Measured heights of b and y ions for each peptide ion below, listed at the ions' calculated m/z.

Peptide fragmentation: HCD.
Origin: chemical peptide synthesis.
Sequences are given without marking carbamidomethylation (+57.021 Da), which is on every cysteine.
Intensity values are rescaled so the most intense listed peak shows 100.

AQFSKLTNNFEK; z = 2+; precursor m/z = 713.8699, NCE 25
147.1128	27	y1
200.1030	100	b2
347.1714	18	b3
434.2034	17	b4
614.3220	80	y10++
651.3097	16	y5
675.3824	15	b6
752.3574	41	y6
865.4414	55	y7
993.5364	13	y8
1080.5684	40	y9
1227.6368	53	y10
1280.6270	15	b11

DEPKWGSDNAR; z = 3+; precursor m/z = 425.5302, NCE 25
175.1190	2	y1
245.0768	21	b2
246.1561	2	y2
281.6326	2	y5++
310.1433	1	y6++
360.1990	7	y3
458.1958	1	b8++
467.2305	15	y8++
475.2259	6	y4
515.7569	100	y9++
562.2579	5	y5
580.2782	1	y10++
619.2794	16	y6
713.3253	1	b6
805.3588	41	y7
933.4537	2	y8

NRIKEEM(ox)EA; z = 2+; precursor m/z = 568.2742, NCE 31
219.0975	9	y2
271.1513	41	b2
366.1329	26	y3
384.2354	42	b3
385.7114	12	b6++
459.2291	57	b7++
512.3303	69	b4
523.7504	83	b8++
641.3729	51	b5
770.4155	100	b6
917.4509	28	b7

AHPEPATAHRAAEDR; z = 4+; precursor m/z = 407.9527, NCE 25
175.1190	7	y1
209.1033	55	b2
290.1459	10	y2
342.8407	6	y9+++
398.8707	32	y11+++
427.7150	22	y7++
435.1987	27	b4
463.2336	26	y8++
474.2358	44	y13+++
513.7574	58	y9++
549.2759	17	y10++
597.8024	100	y11++
603.2885	9	b6
662.3237	14	y12++

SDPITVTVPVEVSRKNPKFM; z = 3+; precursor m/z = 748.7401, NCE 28
150.0583	1	y1
203.0663	6	b2
297.1267	2	y2
300.1190	19	b3
413.2031	6	b4
514.2507	6	b5
522.2745	6	y4
613.3192	3	b6
714.3668	1	b7
716.3925	37	y12++
765.9267	14	y13++
816.4505	45	y14++
865.9847	32	y15++
916.5085	100	y16++
973.0506	9	y17++
1007.5455	1	y8
1021.5770	10	y18++
1235.6565	3	y10
1431.7777	7	y12

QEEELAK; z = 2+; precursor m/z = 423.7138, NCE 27
147.1128	42	y1
218.1499	59	y2
258.1085	9	b2
331.2340	35	y3
460.2766	60	y4
589.3192	100	y5
718.3618	14	y6

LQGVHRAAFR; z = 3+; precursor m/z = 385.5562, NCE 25
175.1190	5	y1
242.1499	8	b2
310.6850	1	y5++
379.2144	12	y6++
428.7487	3	y7++
457.2594	100	y8++
464.2616	1	y4
521.2887	58	y9++

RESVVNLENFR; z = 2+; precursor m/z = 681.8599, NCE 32
175.1190	100	y1
286.1510	24	b2
322.1874	20	y2
343.1850	9	b6++
373.1830	10	b3
399.7271	12	b7++
436.2303	89	y3
464.2484	5	b8++
472.2514	25	b4
521.2698	5	b9++
565.2729	16	y4
571.3198	47	b5
594.8040	6	b10++
678.3569	20	y5
685.3628	75	b6
792.3999	32	y6
798.4468	40	b7
891.4683	35	y7
927.4894	92	b8
990.5367	16	y8
1041.5323	54	b9
1077.5687	61	y9
1188.6007	28	b10
1206.6113	70	y10

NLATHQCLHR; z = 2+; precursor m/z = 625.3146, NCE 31
175.1190	46	y1
228.1343	68	b2
299.1714	34	b3
312.1779	22	y2
400.2191	6	b4
425.2619	9	y3
425.7087	52	y6++
476.2325	50	y7++
511.7511	96	y8++
537.2780	9	b5
568.2931	34	y9++
585.2926	33	y4
665.3365	6	b6
713.3511	80	y5
850.4101	71	y6
938.4512	5	b8
951.4578	100	y7
1022.4949	84	y8
1075.5101	13	b9

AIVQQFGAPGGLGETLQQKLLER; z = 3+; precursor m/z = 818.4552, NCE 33
175.1190	12	y1
185.1284	28	b2
284.1969	8	b3
304.1616	3	y2
412.2554	5	b4
417.2456	8	y3
530.3297	5	y4
540.3140	4	b5
564.8404	3	y9++
657.8724	5	y11++
687.3824	7	b6
714.4145	4	y12++
742.9252	4	y13++
771.4359	9	y14++
786.4832	5	y6
819.9623	100	y15++
855.4809	13	y16++
883.9916	26	y17++
914.5418	8	y7
957.5258	27	y18++
1021.5551	11	y19++
1027.6259	6	y8
1085.5844	5	y20++
1128.6736	7	y9
1314.7375	13	y11
1638.9174	12	y15

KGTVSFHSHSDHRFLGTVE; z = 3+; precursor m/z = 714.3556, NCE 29
148.0604	64	y1
186.1237	13	b2
247.1288	19	y2
386.2398	5	b4
479.7589	5	y8++
491.2487	7	b9++
534.7647	8	b10++
592.2782	29	b11++
649.3178	22	y11++
692.8339	18	y12++
738.8582	11	b13++
757.3992	15	b7
761.3633	13	y13++
812.3924	6	b14++
821.4516	5	y7
834.8975	13	y14++
844.4312	10	b8
868.9344	8	b15++
878.4135	29	y15++
897.4451	10	b16++
927.9478	13	y16++
947.9690	28	b17++
958.5105	44	y8
978.4716	24	y17++
997.5032	18	b18++
1006.9823	100	y18++
1073.5375	9	y9
1160.5695	17	y10

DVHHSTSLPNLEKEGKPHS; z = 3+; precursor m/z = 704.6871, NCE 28
106.0499	5	y1
215.1026	3	b2
243.1088	15	y2
340.1616	56	y3
352.1616	99	b3
382.6697	4	b7++
391.7114	32	y7++
439.2118	7	b8++
456.2327	8	y8++
468.2565	4	y4
487.7382	6	b9++
489.2205	36	b4
512.7747	11	y9++
525.2780	28	y5
544.7596	44	b10++
576.2525	16	b5
601.3016	20	b11++
618.3226	93	y11++
654.3206	34	y6
665.8229	12	b12++
674.8646	12	y12++
677.3002	8	b6
718.3806	12	y13++
729.8704	6	b13++
764.3322	11	b7
768.9045	23	y14++
782.4155	33	y7
794.3917	15	b14++
812.4205	83	y15++
877.4163	32	b8
880.9500	100	y16++
886.9500	23	b16++
911.4581	22	y8
935.4763	6	b17++
1088.5120	11	b10
1201.5961	5	b11
1235.6378	12	y11
1330.6385	7	b12